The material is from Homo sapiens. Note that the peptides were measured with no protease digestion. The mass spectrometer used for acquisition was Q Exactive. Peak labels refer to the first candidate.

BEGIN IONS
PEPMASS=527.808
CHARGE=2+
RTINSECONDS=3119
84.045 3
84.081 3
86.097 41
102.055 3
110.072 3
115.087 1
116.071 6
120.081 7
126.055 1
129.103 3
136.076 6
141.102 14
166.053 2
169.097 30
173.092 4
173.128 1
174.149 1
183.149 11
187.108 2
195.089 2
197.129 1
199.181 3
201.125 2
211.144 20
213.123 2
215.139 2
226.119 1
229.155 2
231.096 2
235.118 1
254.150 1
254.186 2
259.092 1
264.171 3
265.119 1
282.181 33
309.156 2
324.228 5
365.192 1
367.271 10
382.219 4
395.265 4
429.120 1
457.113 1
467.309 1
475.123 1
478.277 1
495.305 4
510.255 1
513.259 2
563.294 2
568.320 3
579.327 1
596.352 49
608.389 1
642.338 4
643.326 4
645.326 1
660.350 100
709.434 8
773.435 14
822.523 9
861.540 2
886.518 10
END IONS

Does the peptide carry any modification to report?
Yes, report oxidation on M9.

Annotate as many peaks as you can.
166.053 (y1), 563.294 (y4), 660.350 (y5), 773.435 (y6), 886.518 (y7), 169.097 (b2), 282.181 (b3), 395.265 (b4), 102.055 (y1-CH4SO), 215.139 (y2-CH4SO), 596.352 (y5-CH4SO), 643.326 (y5-NH3), 709.434 (y6-CH4SO), 822.523 (y7-CH4SO), 264.171 (b3-H2O), 141.102 (a2), 254.186 (a3), 367.271 (a4), 183.149 (internal PL-CO), 211.144 (internal PL), 226.119 (internal PQ), 324.228 (internal PLI), 382.219 (internal PQR), 495.305 (internal IPQR), 84.045 (imm(Q-NH3)), 86.097 (imm(L/I))

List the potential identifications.
APLIPQRLM(+15.99)
Confidence: very high, 99%